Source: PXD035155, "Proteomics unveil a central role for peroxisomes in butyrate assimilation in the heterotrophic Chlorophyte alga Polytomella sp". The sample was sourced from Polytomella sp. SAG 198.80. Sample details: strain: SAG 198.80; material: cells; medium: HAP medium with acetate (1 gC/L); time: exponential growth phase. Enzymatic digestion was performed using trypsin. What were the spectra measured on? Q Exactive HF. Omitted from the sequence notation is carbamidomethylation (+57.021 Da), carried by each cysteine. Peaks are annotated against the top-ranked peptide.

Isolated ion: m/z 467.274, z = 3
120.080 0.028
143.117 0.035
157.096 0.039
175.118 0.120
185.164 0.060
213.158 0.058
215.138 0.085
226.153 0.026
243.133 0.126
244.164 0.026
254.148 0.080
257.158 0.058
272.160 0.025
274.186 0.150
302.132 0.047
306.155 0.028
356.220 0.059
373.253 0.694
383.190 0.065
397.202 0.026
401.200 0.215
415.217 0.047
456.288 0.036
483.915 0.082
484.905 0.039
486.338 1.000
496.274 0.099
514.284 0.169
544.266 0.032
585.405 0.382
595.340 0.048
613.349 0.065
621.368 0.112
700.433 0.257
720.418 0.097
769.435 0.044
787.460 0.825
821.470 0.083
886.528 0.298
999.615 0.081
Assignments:
- y1 +R, 175.118
- y2 +V, 274.186
- y3 +V, 373.253
- y4 +I, 486.338
- y5 +V, 585.405
- y6 +D, 700.433
- y7 +S, 787.460
- y8 +V, 886.528
- y9 +I, 999.615
- y11^2 +IE, 621.368
- b3 +GTI, 272.160
- b4 +E, 401.200
- b5 +I, 514.284
- b6 +V, 613.349
- y2-17, 257.158
- b3-18, 254.148
- b4-18, 383.190
- b5-18, 496.274
- b6-18, 595.340
- a3, 244.164
- internal IV-28, 185.164
- internal IV, 213.158
- internal TI, 215.138
- internal IE, 243.133
- internal VSD, 302.132
- internal IVSD, 415.217
Interpretation: GTIEIVSDVIVVR
Reliability: very high, 99%
Runners-up: none close
Share of listed intensity explained: 89% | Bonds covered: 11 of 12 | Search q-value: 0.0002 | Stretches of unproven order: G1-T2